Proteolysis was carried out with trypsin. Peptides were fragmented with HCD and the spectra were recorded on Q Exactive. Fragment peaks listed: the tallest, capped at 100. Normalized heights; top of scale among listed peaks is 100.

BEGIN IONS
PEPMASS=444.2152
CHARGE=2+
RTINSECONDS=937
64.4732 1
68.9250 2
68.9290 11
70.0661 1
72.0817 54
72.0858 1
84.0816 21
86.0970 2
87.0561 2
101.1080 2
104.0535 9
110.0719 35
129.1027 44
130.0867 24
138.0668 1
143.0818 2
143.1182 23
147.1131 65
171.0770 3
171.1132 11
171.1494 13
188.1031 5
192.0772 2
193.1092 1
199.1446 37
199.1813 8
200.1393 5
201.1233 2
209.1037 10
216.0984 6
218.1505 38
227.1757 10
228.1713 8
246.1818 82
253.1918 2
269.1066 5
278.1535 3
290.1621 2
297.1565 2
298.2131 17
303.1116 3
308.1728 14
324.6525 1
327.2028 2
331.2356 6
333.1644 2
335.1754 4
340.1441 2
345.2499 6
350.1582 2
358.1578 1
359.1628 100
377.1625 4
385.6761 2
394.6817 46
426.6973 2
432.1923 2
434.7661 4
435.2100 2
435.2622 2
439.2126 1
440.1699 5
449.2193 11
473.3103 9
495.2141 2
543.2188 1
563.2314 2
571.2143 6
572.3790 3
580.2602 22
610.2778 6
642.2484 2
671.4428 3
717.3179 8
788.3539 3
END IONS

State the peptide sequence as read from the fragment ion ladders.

Precursor record: m/z 444.2152 | charge 2+ | neutral mass 886.416 Da.

Starting from water plus a proton (19.018), the y series reads from the C-terminus:
y1 147.1131: +128.0953 = K
y2 278.1535: +131.0404 = M
y3 335.1754: +57.0219 = G
y4 449.2193: +114.0439 = N
y5 580.2602: +131.0409 = M
y6 717.3179: +137.0577 = H
y7 788.3539: +71.0360 = A
End of the y ladder to MH+: 99.07 = V

b series, N-terminal end first, starting from the mass of a proton (1.007):
b2 171.1132: +170.1059 = a gap consistent with A + V, or G + L/I
b3 308.1728: +137.0596 = H
b4 439.2126: +131.0398 = M
b6 610.2778: +171.0652 = a gap consistent with G + N
Gap from the last b ion to MH+ - H2O: 259.13 = a gap consistent with K + M

The matching sequence is VAHMNGMK, which has a calculated mass of 886.415 Da.

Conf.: 0.99
Labelled peaks: 72.0817 immonium V, 84.0816 immonium K-NH3, 87.0561 immonium N, 101.1080 immonium K, 104.0535 immonium M, 110.0719 immonium H, 129.1027 y1-H2O, 130.0867 y1-NH3, 143.1182 a2, 147.1131 y1, 171.1132 b2, 209.1037 internal AH, 269.1066 internal HM, 278.1535 y2, 290.1621 b3-H2O, 303.1116 internal MNG, 308.1728 b3, 335.1754 y3, 340.1441 internal AHM, 359.1628 y6^2, 394.6817 y7^2, 432.1923 y4-NH3, 435.2100 prec-H2O^2, 439.2126 b4, 440.1699 internal HMNG, 449.2193 y4, 563.2314 y5-NH3, 580.2602 y5, 610.2778 b6, 717.3179 y6, 788.3539 y7